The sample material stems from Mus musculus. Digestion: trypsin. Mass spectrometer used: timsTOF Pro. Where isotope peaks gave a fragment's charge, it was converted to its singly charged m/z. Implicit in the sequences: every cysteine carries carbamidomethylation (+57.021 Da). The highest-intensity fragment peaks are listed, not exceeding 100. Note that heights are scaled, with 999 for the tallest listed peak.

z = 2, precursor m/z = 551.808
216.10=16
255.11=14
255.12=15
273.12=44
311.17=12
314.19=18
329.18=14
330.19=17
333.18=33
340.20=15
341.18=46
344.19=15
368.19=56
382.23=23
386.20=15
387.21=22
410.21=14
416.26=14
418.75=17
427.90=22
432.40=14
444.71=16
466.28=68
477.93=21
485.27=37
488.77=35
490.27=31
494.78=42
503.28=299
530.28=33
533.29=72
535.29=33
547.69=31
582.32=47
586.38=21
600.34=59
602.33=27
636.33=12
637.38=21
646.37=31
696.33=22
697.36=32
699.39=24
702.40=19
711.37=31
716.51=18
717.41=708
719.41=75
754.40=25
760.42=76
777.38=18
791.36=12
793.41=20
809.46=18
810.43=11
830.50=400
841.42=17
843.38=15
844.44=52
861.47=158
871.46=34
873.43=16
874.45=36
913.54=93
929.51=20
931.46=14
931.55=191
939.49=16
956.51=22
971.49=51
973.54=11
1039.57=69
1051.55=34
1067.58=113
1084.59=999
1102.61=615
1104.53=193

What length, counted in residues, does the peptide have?
It contains 9 residues.

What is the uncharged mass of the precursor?
Mass (neutral) 1101.601 Da, computed as (m/z − 1.00728) × 2.

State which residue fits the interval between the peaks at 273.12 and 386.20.
Observed 113.08, residue mass 113.08, matched to leucine or isoleucine (L/I).

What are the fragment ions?
- 503.28: y4
- 717.41: y5
- 830.50: y6
- 931.55: y7
- 466.28: y7++
- 273.12: b3
- 386.20: b4
- 600.34: b5
- 956.51: b8
- 485.27: y4-H2O
- 913.54: y7-H2O
- 255.11: b3-H2O
- 368.19: b4-H2O
- 582.32: b5-H2O
- 697.36: b6-NH3
- 809.46: b7-H2O
- 810.43: b7-NH3
- 939.49: b8-NH3
- 1102.61: parent

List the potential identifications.
GNTLK(hib)NIEK (probable)

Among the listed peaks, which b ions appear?
b3, b4, b5 and b8.

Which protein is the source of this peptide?
Splicing factor 1 (Sf1, Q64213), residues 161 to 169.

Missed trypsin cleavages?
No.

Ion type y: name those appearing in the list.
y4, y5, y6 and y7.